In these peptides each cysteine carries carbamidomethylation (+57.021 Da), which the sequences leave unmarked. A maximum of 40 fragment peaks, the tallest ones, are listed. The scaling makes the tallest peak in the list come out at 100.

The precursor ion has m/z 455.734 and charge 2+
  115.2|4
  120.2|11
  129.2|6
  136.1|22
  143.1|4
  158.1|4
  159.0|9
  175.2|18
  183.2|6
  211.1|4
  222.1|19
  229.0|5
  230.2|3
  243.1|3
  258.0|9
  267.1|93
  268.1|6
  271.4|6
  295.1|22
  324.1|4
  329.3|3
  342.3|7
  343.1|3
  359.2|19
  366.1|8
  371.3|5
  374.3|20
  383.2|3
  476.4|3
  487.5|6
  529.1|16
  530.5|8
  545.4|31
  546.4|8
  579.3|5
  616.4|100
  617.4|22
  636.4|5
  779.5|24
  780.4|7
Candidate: MYAWAIR
Est. probability: 99%
Other contenders: none
Modified residues: none; Elemental formula: C43H63N11O9S; Monoisotopic mass: 909.4531 Da; Matched intensity: 70%; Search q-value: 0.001; From protein: Alcohol dehydrogenase (adhA, Q49134); Residues the ladder does not order: A5-I6
Identified fragments: y1 +R at 175.2, y3 +AI at 359.2, y4 +W at 545.4, y5 +A at 616.4, y6 +Y at 779.5, b2 +MY at 295.1, b3 +A at 366.1, y1-NH3 at 158.1, y3-NH3 at 342.3, a2 at 267.1, imm Y at 136.1, imm W at 159.0, y4 isotope at 546.4, y5 isotope at 617.4, y6 isotope at 780.4

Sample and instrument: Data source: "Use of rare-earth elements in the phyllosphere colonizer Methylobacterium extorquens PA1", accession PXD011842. Material from Methylorubrum extorquens PA1 was analysed. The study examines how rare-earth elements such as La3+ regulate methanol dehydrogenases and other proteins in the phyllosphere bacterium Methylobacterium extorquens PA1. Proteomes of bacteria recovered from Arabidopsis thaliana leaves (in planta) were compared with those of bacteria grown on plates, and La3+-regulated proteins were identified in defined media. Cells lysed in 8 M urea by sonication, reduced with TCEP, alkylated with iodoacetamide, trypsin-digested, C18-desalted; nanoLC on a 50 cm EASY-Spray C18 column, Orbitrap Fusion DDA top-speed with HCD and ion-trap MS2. The sample: strain: PA1; material: bacterial cells. Cleaved with trypsin. Spectra were acquired by HCD fragmentation; the instrument was Orbitrap Fusion. Expect fragment mass errors of up to 0.5 m/z.